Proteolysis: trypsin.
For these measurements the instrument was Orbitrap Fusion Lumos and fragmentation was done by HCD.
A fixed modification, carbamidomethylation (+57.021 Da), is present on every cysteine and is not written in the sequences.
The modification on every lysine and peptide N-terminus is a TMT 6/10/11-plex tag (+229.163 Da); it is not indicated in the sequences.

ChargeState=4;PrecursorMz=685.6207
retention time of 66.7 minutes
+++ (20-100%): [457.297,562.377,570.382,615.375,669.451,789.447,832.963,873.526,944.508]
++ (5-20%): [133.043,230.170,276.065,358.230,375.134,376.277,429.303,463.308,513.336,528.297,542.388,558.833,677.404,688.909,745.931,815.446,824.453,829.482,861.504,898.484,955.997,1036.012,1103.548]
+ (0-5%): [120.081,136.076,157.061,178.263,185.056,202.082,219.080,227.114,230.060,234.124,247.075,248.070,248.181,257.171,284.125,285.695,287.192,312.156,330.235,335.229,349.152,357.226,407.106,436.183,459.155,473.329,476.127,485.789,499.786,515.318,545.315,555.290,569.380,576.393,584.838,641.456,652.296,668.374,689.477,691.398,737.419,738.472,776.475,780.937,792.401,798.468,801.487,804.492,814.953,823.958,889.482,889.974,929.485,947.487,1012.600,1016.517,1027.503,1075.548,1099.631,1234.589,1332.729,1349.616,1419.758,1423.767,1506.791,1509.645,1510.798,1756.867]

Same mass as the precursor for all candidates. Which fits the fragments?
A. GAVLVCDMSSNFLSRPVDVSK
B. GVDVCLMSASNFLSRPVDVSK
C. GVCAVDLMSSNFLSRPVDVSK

A

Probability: 99%
Matched peaks: {"376.28": "y1 +K", "463.31": "y2 +S", "562.38": "y3 +V", "677.40": "y4 +D", "776.48": "y5 +V", "873.53": "y6 +P", "515.32": "y7²⁺ +R", "558.83": "y8²⁺ +S", "615.38": "y9²⁺ +L", "688.91": "y10²⁺ +F", "745.93": "y11²⁺ +N", "789.45": "y12²⁺ +S", "832.96": "y13²⁺ +S", "898.48": "y14²⁺ +M", "956.00": "y15²⁺ +D", "1036.01": "y16²⁺ +C", "287.19": "b1 +G", "358.23": "b2 +A", "457.30": "b3 +V", "570.38": "b4 +L", "669.45": "b5 +V", "829.48": "b6 +C", "944.51": "b7 +D", "1075.55": "b8 +M", "1012.60": "y7-NH3", "1099.63": "y8-NH3", "737.42": "y11-NH3²⁺", "780.94": "y12-NH3²⁺", "823.96": "y13-H2O²⁺", "824.45": "y13-NH3²⁺", "889.48": "y14-H2O²⁺", "889.97": "y14-NH3²⁺", "947.49": "y15-NH3²⁺", "1027.50": "y16-NH3²⁺", "330.24": "a2", "429.30": "a3", "542.39": "a4", "641.46": "a5", "801.49": "a6", "202.08": "internal SN", "219.08": "internal MS", "247.08": "internal DM", "248.07": "internal CD-CO", "276.07": "internal CD", "312.16": "internal PVD", "349.15": "internal SNF", "357.23": "internal LSR", "375.13": "internal VCD", "407.11": "internal CDM", "436.18": "internal SSNF", "120.08": "immonium F", "133.04": "immonium C(cam)", "230.17": "whole tag"}